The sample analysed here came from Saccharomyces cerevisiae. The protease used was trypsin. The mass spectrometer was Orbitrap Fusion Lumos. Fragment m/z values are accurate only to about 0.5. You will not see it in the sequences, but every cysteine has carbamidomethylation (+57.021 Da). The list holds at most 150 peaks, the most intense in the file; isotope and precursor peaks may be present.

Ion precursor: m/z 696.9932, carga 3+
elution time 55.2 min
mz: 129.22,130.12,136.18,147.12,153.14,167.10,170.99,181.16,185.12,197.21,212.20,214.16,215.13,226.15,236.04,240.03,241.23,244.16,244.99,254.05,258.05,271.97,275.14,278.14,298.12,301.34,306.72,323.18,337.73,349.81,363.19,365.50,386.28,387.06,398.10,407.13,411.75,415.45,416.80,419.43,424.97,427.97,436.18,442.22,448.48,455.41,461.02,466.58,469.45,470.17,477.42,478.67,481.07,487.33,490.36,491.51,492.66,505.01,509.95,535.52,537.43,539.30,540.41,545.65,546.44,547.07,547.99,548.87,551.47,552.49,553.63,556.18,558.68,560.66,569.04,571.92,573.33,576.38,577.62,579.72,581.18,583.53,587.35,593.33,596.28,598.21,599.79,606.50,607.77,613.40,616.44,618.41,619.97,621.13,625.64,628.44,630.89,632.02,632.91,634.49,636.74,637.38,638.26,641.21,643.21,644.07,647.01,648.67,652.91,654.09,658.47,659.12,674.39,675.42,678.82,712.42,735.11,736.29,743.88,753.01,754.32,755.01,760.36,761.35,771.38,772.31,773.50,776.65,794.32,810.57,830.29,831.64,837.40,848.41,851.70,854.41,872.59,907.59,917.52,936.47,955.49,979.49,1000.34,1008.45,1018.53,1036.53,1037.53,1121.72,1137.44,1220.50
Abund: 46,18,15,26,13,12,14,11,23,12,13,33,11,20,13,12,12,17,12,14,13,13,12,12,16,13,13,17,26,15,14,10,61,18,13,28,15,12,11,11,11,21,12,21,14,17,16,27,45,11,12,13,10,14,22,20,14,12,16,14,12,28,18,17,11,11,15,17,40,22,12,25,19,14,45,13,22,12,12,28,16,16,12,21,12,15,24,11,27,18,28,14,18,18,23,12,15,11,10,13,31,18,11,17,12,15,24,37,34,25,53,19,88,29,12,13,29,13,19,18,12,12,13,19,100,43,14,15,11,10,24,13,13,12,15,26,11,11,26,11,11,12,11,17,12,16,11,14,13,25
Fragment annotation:
147.12 → y1 +K
275.14 → y2 +Q
490.36 → y4 +SQ
771.38 → y7 +PPS
573.33 → b5
761.35 → b7 +TS
848.41 → b8 +S
1036.53 → b10 +ST
129.22 → y1-H2O
854.41 → y8-H3PO4
386.28 → y7^2 or y3-NH3
569.04 → b11^2 or y10-H2O^2
674.39 → y6 or b6
772.31 → y7 M+1
1037.53 → b10 M+1
Best candidate: TRDSITSSSTTT[Phospho]PPSSQQK (very weak); alternatively T[Phospho]RDSITSSSTTTPPSSQQK (very weak); alternatively TRDSITSSSTTTPPS[Phospho]SQQK (very weak); alternatively TRDSITSSS[Phospho]TTTPPSSQQK (very weak)
Measured neutral mass: 2087.958 Da